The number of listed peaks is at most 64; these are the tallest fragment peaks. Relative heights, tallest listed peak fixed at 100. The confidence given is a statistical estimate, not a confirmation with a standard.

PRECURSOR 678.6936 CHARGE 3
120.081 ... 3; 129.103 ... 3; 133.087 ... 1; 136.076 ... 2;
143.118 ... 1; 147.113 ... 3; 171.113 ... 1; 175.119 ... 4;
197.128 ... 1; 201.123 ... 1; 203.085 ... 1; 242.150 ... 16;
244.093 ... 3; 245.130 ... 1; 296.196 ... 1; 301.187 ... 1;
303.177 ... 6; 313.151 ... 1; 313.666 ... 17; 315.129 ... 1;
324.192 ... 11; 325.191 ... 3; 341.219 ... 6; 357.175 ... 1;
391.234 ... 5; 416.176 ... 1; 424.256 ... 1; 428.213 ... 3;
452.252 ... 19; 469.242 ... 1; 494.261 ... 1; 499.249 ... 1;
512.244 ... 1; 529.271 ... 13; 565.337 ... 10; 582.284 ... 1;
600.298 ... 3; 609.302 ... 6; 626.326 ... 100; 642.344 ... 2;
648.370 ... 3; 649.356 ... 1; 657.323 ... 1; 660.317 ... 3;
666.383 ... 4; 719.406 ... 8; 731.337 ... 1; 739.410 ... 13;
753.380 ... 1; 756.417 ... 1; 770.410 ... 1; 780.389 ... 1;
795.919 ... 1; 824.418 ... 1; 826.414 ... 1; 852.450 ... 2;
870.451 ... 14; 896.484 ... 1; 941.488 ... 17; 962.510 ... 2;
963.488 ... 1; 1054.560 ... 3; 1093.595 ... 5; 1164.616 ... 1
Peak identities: 175.119 y1, 203.085 AM internal, 242.150 LQ internal, 244.093 DQ internal, 245.130 ML internal, 296.196 a3, 303.177 y2, 313.666 y5^2, 315.129 ADQ internal, 324.192 b3, 341.219 VLQ internal, 357.175 DQI internal, 416.176 TADQ internal, 424.256 a4, 428.213 ADQI internal, 452.252 b4, 512.244 y4-NH3, 529.271 y4, 565.337 b5, 609.302 y5-NH3, 626.326 y5, 648.370 b6-H2O, 649.356 b6-NH3, 666.383 b6, 719.406 b7-H2O, 739.410 y6, 852.450 b8, 870.451 y7, 941.488 y8, 963.488 b9-NH3, 1054.560 y9, 1093.595 b10, 1164.616 b11
Plausible peptides:
#1 [Gln->pyro-Glu]-QVLQLTADQIAMLPPEQR, probability 99%
Elemental formula: C89H148N24O28S; Mass error: -1.3 ppm; Bonds covered: 13 of 17; Neutral mass: 2033.059 Da

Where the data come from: Source species: Homo sapiens. Frag. method: HCD.